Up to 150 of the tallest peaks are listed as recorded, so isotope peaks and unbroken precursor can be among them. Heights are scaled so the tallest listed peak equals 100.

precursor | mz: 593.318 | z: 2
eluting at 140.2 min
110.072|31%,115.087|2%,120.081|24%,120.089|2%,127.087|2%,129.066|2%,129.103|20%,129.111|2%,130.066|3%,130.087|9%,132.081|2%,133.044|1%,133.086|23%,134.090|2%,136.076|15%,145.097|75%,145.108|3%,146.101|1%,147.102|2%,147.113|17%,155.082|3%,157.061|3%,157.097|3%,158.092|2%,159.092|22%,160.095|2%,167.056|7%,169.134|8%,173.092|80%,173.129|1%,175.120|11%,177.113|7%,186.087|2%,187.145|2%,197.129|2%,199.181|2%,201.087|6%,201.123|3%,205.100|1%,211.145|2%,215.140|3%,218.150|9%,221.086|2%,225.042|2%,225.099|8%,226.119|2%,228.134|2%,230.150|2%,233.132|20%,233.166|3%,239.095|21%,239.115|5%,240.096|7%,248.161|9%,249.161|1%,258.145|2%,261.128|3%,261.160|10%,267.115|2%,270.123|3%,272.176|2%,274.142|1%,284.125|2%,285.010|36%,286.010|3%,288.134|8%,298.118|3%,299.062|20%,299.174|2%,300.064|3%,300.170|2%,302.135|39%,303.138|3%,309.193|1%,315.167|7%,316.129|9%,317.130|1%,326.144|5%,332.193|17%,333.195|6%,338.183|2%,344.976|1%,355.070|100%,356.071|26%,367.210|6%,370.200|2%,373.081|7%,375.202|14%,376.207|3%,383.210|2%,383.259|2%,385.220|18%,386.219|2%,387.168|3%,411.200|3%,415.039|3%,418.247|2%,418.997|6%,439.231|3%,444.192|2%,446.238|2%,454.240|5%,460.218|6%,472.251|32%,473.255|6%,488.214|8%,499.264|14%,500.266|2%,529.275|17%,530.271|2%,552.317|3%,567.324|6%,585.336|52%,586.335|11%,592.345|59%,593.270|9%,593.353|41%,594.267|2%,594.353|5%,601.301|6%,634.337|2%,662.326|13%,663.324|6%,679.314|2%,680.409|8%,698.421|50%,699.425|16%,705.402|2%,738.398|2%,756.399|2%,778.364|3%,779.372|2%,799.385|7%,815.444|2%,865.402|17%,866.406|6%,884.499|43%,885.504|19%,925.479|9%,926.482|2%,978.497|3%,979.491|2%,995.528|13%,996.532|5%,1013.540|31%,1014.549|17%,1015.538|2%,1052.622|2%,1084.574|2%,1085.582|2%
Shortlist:
#1 TAEWLLSHTK	99%
PTMs: none; Molecular formula: C54H84N14O16; Theoretical neutral mass: 1184.6190 Da; Explained intensity: 50%; Bonds covered: 9 of 9; From protein: Purine nucleoside phosphorylase (PNP, P00491); Position in protein: 13-22; Measured neutral mass: 1184.621 Da
Identified fragments:
173.092	b2
145.097	a2
585.336	y5
698.421	y6
884.499	y7
302.135	b3
472.251	y4
110.072	imm. H
1013.540	y8
159.092	imm. W
129.103	y1-H2O
885.504	y7 13C
385.220	y3
147.113	y1
1014.549	y8 13C
699.425	y6 13C
995.528	y8-H2O
586.335	y5 13C
316.129	int. EW
248.161	y2
130.087	y1-NH3
225.099	int. SH
680.409	y6-H2O
288.134	int. EW-CO
488.214	b4
367.210	y3-H2O
473.255	y4 13C
567.324	y5-H2O
601.301	b5
201.087	int. AE
460.218	a4
996.532	y8-H2O 13C
454.240	y4-H2O
239.115	int. HT
326.144	int. SHT
155.082	b2-H2O
303.138	b3 13C
298.118	int. EW-H2O
201.123	int. LS
439.231	int. LSHT
387.168	int. AEW
284.125	b3-H2O
1084.574	y9
230.150	y2-H2O
272.176	int. WL-CO
300.170	int. WL
1085.582	y9 13C
386.219	y3 13C
338.183	int. LSH
160.095	imm. W 13C
317.130	int. EW 13C
274.142	a3
146.101	a2 13C
173.129	int. LS-CO

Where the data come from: organism=Homo sapiens. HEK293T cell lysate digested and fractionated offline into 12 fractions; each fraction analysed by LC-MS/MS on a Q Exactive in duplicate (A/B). The technique used to fragment the peptides was HCD.